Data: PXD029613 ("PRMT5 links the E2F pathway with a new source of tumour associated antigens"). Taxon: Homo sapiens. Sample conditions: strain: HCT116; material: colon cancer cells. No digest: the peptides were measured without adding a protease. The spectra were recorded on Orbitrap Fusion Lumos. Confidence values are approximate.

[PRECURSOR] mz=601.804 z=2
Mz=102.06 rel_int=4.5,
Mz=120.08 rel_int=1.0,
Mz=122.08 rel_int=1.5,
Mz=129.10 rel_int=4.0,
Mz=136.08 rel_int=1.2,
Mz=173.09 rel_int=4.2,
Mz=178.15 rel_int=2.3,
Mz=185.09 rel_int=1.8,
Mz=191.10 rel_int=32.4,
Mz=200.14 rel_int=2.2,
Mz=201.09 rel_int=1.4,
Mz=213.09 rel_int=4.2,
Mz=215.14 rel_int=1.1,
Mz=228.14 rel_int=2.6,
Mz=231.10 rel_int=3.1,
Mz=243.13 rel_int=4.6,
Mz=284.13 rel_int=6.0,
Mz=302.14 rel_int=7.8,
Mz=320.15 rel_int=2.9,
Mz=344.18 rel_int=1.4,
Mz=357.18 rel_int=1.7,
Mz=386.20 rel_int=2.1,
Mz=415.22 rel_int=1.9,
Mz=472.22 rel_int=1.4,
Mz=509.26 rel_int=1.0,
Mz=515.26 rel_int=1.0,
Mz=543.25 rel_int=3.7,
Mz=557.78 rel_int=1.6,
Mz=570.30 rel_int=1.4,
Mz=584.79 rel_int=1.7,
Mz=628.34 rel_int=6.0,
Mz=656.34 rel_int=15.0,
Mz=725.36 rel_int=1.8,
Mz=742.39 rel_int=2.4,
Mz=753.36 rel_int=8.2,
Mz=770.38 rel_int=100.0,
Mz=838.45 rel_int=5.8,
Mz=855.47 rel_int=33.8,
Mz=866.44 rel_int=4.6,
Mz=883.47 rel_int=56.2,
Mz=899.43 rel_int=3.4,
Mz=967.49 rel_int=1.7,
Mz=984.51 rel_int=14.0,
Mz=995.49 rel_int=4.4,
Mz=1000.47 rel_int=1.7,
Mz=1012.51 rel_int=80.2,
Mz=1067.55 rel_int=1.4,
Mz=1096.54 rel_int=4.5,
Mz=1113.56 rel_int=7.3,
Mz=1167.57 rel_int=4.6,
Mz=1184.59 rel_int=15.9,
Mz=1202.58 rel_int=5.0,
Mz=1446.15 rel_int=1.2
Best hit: AERDALNIETA - very high, 99%
Modified residues: none | Calculated mass: 1201.5939 Da | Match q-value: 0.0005 | Measured neutral mass: 1201.593 Da
Peak annotations: imm E = 102.06, a2 = 173.09, y2 = 191.10, int. LN-CO = 200.14, b2 = 201.09, int. ET-H2O = 213.09, int. IE-CO = 215.14, int. LN = 228.14, int. ET = 231.10, int. IE = 243.13, y3-H2O = 302.14, y3 = 320.15, int. IET = 344.18, int. NIE = 357.18, y4-H2O = 415.22, b4 = 472.22, a5 = 515.26, b5 = 543.25, a6 = 628.34, b6 = 656.34, a7 = 742.39, b7-NH3 = 753.36, b7 = 770.38, a8 = 855.47, b8-NH3 = 866.44, b8 = 883.47, y9-H2O = 984.51, b9-NH3 = 995.49, b9 = 1012.51, b10 = 1113.56